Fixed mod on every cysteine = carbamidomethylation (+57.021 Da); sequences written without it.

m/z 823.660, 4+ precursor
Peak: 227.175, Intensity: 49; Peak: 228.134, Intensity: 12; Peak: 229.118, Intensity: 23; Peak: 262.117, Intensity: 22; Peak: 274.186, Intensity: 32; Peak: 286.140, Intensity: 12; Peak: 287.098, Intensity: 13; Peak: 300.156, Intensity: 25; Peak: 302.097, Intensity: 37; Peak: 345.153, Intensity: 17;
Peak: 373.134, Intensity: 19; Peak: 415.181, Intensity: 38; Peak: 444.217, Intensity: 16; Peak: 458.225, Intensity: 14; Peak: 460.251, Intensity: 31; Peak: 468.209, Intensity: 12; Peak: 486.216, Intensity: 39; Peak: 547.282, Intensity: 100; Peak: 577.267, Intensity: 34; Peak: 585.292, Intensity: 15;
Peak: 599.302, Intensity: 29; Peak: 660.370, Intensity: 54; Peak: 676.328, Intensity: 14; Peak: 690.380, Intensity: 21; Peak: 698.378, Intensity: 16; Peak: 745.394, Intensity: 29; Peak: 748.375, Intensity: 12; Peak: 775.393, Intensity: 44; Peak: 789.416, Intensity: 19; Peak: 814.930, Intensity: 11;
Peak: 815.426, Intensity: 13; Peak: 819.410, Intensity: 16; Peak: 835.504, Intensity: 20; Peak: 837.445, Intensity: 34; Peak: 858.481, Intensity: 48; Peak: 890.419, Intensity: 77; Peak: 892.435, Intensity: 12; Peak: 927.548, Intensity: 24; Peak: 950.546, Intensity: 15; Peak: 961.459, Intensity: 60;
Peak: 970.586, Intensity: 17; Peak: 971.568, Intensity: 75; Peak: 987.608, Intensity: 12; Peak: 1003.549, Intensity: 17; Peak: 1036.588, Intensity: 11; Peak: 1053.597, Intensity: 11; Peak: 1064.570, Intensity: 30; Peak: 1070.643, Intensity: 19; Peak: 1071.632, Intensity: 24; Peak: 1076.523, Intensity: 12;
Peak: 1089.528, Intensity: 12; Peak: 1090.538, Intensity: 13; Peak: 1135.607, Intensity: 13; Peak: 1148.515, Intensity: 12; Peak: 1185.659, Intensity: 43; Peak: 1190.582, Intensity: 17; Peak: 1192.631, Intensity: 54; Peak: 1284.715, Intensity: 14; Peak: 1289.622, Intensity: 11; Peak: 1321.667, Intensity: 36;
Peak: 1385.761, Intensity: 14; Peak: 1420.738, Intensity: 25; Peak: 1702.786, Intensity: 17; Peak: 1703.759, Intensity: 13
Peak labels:
274.186 y2+
460.251 y4+
547.282 y5+
660.370 y6+
775.393 y7+
890.419 y8+
961.459 y9+
1089.528 y10+
1702.786 y16+
300.156 b3+
415.181 b4+
486.216 b5+
599.302 b6+
698.378 b7+
468.209 b5-H2O+
458.225 a5+
819.410 precursor-NH3++++
228.134 internal-GGI
286.140 internal-GEV
302.097 internal-DDA
1090.538 y10+ isotope
First choice: ALDDALVSEGGIVLVHPTCGPTQADDISGEVR
Confidence in the match: 0.90
Other contenders: -
Modifications: only the fixed ones
Formula: C139H227N39O51S
Monoisotopic mass: 3290.6089 Da
Bonds covered: 14 of 31
Taxon: Phaeodactylum tricornutum
Measured neutral mass: 3290.611 Da
Order taken from the database: A1-D3, S8-H16, P17-T22, G29-E30, V31-R32

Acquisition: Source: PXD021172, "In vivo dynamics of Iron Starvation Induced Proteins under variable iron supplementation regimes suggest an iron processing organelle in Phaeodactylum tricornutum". The biological material was derived from Phaeodactylum tricornutum. Sample conditions: material: cells. Proteins were cut into peptides with trypsin. For these measurements the instrument was Q Exactive Plus.